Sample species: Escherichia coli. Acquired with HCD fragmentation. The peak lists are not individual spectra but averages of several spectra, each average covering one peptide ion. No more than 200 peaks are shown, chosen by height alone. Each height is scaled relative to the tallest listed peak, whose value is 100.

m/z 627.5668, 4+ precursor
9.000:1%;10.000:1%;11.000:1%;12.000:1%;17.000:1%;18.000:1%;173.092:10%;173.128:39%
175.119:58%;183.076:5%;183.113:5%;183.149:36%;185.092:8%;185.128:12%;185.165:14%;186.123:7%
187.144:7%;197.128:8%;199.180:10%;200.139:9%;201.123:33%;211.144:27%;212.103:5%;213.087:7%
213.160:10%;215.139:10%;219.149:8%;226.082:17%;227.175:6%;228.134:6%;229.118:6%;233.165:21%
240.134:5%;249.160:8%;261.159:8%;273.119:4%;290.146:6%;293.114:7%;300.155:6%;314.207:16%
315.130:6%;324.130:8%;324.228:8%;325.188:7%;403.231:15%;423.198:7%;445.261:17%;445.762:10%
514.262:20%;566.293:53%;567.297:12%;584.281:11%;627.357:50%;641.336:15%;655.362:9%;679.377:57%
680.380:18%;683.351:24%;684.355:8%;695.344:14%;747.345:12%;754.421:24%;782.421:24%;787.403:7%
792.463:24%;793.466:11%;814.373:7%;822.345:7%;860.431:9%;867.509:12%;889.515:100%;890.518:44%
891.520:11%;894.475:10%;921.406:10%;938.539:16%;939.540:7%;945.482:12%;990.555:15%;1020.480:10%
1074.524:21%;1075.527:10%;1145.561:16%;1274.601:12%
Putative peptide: LFDAHVVYEAENETPLLYIDR (0.99)
From protein: 3-isopropylmalate dehydratase large subunit (leuC, P0A6A6)
Stretches of unproven order: L1-F2, D3-H5, N12-E13
Peak labels: 175.12 -> y1 | 290.15 -> y2 | 403.23 -> y3 | 566.29 -> y4 | 679.38 -> y5 | 792.46 -> y6 | 889.52 -> y7 | 445.26 -> y7^2 | 990.56 -> y8 | 261.16 -> b2 | 584.28 -> b5 | 683.35 -> b6 | 782.42 -> b7 | 945.48 -> b8 | 1074.52 -> b9 | 1145.56 -> b10 | 1274.60 -> b11 | 273.12 -> y2-17 | 233.17 -> a2 | 655.36 -> a6 | 754.42 -> a7 | 183.15 -> int PL-28 | 199.18 -> int LL-28 | 201.12 -> int ID-28 | 211.14 -> int PL | 227.18 -> int LL | 229.12 -> int ID | 293.11 -> int YE | 315.13 -> int AEN | 324.13 -> int DAH | 324.23 -> int PLL | 423.20 -> int DAHV | 445.76 -> y7^2 isotope | 567.30 -> y4 isotope | 680.38 -> y5 isotope | 684.36 -> b6 isotope | 793.47 -> y6 isotope | 890.52 -> y7 isotope | 891.52 -> y7 2nd isotope | 1075.53 -> b9 isotope